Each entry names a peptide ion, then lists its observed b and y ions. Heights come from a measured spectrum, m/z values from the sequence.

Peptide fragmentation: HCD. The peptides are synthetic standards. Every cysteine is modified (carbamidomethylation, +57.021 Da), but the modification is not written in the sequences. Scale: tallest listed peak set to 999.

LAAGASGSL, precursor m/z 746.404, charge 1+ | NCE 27
185.128 90 b(2)
219.134 80 y(2)
256.166 50 b(3)
276.155 100 y(3)
313.187 440 b(4)
363.187 250 y(4)
384.224 749 b(5)
434.225 210 y(5)
471.256 370 b(6)
491.246 420 y(6)
528.278 280 b(7)
562.283 999 y(7)
615.310 509 b(8)
633.320 200 y(8)

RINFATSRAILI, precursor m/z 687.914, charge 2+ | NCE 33
132.102 153 y(1)
245.186 826 y(2)
270.192 122 b(2)
384.235 133 b(3)
473.764 938 b(8)++
509.283 357 b(9)++
531.304 143 b(4)
565.825 622 b(10)++
585.408 41 y(5)
602.341 296 b(5)
609.864 51 y(11)++
622.367 999 b(11)++
672.440 82 y(6)
703.389 336 b(6)
790.421 153 b(7)
844.525 235 y(8)
991.594 204 y(9)
1105.636 500 y(10)
1218.720 367 y(11)

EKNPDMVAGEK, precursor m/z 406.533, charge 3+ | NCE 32
147.113 390 y(1)
202.611 10 y(4)++
258.145 170 b(2)
276.155 80 y(2)
333.177 360 y(3)
372.188 90 b(3)
404.214 999 y(4)
503.282 320 y(5)
584.267 90 b(5)
634.323 150 y(6)
715.308 70 b(6)
749.350 30 y(7)

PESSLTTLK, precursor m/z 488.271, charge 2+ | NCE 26
147.113 130 y(1)
227.103 450 b(2)
260.197 50 y(2)
314.135 90 b(3)
361.245 50 y(3)
401.167 10 b(4)
462.292 70 y(4)
514.251 20 b(5)
575.376 40 y(5)
615.298 20 b(6)
662.408 100 y(6)
716.346 30 b(7)
749.440 999 y(7)
829.430 10 b(8)
878.483 529 y(8)

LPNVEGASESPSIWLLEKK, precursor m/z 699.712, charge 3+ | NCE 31
147.113 229 y(1)
211.144 218 b(2)
275.208 406 y(2)
325.187 198 b(3)
404.250 198 y(3)
408.753 156 y(6)++
424.255 239 b(4)
465.295 73 y(7)++
508.811 31 y(8)++
517.334 479 y(4)
553.298 187 b(5)
557.337 978 y(9)++
600.853 406 y(10)++
610.320 83 b(6)
630.419 458 y(5)
665.374 42 y(11)++
681.357 291 b(7)
708.890 156 y(12)++
744.409 94 y(13)++
768.389 156 b(8)
772.920 479 y(14)++
816.498 999 y(6)
837.441 510 y(15)++
886.975 271 y(16)++
897.431 250 b(9)
929.582 250 y(7)
943.997 302 y(17)++
984.463 239 b(10)
992.523 167 y(18)++
1016.614 375 y(8)
1113.667 791 y(9)
1168.548 135 b(12)
1200.699 250 y(10)
1281.632 114 b(13)
1329.741 73 y(11)
1416.773 94 y(12)
1467.711 21 b(14)
1544.832 52 y(14)
1673.875 21 y(15)

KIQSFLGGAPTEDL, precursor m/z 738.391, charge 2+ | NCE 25
132.102 50 y(1)
242.186 20 b(2)
247.129 170 y(2)
370.245 90 b(3)
376.171 50 y(3)
451.758 20 b(9)++
457.277 30 b(4)
477.219 20 y(4)
500.285 20 b(10)++
550.809 30 b(11)++
574.272 889 y(5)
604.345 90 b(5)
615.330 40 b(12)++
645.309 70 y(6)
672.843 120 b(13)++
702.330 30 y(7)
717.429 260 b(6)
759.352 140 y(8)
774.451 80 b(7)
831.472 70 b(8)
872.436 70 y(9)
902.509 999 b(9)
999.562 20 b(10)
1019.504 10 y(10)
1100.610 90 b(11)
1106.536 30 y(11)
1229.652 100 b(12)
1234.595 10 y(12)
1344.679 30 b(13)

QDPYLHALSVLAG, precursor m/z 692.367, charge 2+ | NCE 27
147.076 726 y(2)
244.093 999 b(2)
260.160 467 y(3)
469.740 182 b(8)++
513.256 363 b(9)++
562.790 311 b(10)++
570.824 169 y(11)++
619.332 272 b(11)++
654.851 182 b(12)++
754.352 65 b(6)
825.389 182 b(7)
938.473 467 b(8)
1025.505 467 b(9)
1124.573 830 b(10)
1140.641 597 y(11)
1237.658 506 b(11)

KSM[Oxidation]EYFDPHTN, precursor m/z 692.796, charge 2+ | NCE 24
216.134 10 b(2)
234.108 40 y(2)
371.167 30 y(3)
468.220 999 y(4)
492.212 10 b(4)
576.245 130 b(9)++
583.247 20 y(5)
626.769 180 b(10)++
655.276 30 b(5)
730.315 20 y(6)
802.344 20 b(6)
893.379 20 y(7)
917.371 979 b(7)
1014.424 20 b(8)
1151.483 30 b(9)
1256.489 20 y(10)

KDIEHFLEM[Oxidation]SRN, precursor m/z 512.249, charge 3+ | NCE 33
133.061 569 y(1)
244.129 152 b(2)
262.118 25 y(4)++
289.162 101 y(2)
312.161 759 b(5)++
326.640 25 y(5)++
357.213 76 b(3)
376.194 316 y(3)
383.182 114 y(6)++
385.695 430 b(6)++
442.237 190 b(7)++
456.716 89 y(7)++
486.256 240 b(4)
506.759 101 b(8)++
523.229 443 y(4)
525.245 493 y(8)++
580.276 25 b(9)++
589.767 126 y(9)++
623.315 999 b(5)
646.309 152 y(10)++
652.272 835 y(5)
703.822 645 y(11)++
765.356 582 y(6)
770.383 164 b(6)
883.467 13 b(7)
912.424 228 y(7)
1049.483 38 y(8)

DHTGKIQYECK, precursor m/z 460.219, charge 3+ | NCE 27
147.113 275 y(1)
253.093 699 b(2)
307.143 425 y(2)
354.141 175 b(3)
472.235 125 b(8)++
484.747 75 y(7)++
513.258 375 y(8)++
536.757 100 b(9)++
539.257 75 b(5)
563.782 999 y(9)++
599.249 450 y(4)
616.772 200 b(10)++
727.308 175 y(5)
840.392 175 y(6)

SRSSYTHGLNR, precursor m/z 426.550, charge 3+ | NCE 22
175.119 60 y(1)
289.162 30 y(2)
298.667 519 y(5)++
341.661 40 b(6)++
349.191 80 y(6)++
402.246 110 y(3)
410.191 460 b(7)++
418.204 40 b(4)
438.702 170 b(8)++
459.267 999 y(4)
495.244 50 b(9)++
517.754 90 y(9)++
552.265 90 b(10)++
581.268 170 b(5)
596.326 210 y(5)
682.315 400 b(6)
697.374 20 y(6)

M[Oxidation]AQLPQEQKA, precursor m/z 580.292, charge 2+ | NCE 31
218.150 130 y(2)
219.080 220 b(2)
346.208 70 y(3)
347.138 619 b(3)
350.685 50 y(6)++
460.222 160 b(4)
475.251 70 y(4)
535.769 40 b(9)++
603.310 40 y(5)
685.334 10 b(6)
700.362 999 y(6)
813.446 290 y(7)
941.505 90 y(8)
1012.542 60 y(9)

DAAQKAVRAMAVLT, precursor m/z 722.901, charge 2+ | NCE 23
233.150 87 y(2)
386.167 43 b(4)
557.295 217 b(11)++
606.830 825 b(12)++
663.372 999 b(13)++
665.387 87 y(13)++
931.539 87 y(9)
1059.634 43 y(10)
1212.652 43 b(12)

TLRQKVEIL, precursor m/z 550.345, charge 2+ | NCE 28
132.102 80 y(1)
215.139 120 b(2)
245.186 200 y(2)
363.735 80 b(6)++
371.240 40 b(3)
428.256 480 b(7)++
484.798 999 b(8)++
627.394 120 b(5)
726.462 200 b(6)
855.505 320 b(7)